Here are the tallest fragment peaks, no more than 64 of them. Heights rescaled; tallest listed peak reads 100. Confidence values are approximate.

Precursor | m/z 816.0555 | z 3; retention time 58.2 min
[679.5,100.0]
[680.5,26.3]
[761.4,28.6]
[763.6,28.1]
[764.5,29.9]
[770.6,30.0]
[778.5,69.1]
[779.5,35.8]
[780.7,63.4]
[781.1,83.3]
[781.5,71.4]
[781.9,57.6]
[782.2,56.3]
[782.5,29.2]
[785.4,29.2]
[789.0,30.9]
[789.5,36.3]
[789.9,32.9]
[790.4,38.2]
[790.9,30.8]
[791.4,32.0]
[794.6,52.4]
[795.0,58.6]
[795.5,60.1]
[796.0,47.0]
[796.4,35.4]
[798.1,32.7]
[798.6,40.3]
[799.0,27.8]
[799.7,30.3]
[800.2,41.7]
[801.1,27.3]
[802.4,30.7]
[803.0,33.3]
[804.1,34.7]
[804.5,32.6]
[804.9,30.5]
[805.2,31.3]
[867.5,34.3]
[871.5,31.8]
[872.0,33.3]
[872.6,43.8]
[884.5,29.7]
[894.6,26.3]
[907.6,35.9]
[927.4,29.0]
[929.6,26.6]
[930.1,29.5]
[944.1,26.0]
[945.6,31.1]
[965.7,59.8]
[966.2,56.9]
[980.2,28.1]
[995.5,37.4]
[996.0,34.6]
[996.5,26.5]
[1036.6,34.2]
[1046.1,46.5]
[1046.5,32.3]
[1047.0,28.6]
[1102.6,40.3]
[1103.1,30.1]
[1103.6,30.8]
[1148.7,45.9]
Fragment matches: y5 at 679.5 | y6 at 778.5 | y7 at 907.6 | y8 at 1036.6 | y12++ at 785.4 | y14++ at 871.5 | y16++ at 995.5 | y17++ at 1046.1 | y18++ at 1102.6 | b13++ at 770.6 | b15++ at 884.5 | y6-NH3 or b13-H2O++ at 761.4 | y5 isotope at 680.5 | y6 isotope at 779.5
Peptide matches:
1. ELLTTM[Oxidation]GDRFTEEEVDELFR - 90%
Theoretical neutral mass: 2445.1370 Da | Error: +3.1 ppm | Matched intensity: 23% | Backbone bonds with an ion: 9 of 19 | Order taken from the database: E1-L2, T5-M6, G7-D8, R9-E12, D16-R20

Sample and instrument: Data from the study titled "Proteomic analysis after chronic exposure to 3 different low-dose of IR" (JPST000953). Experimental condition: organism: Oryzias latipes; material: whole body. The proteins were cleaved with trypsin. Expect fragment mass errors of up to 0.5 m/z.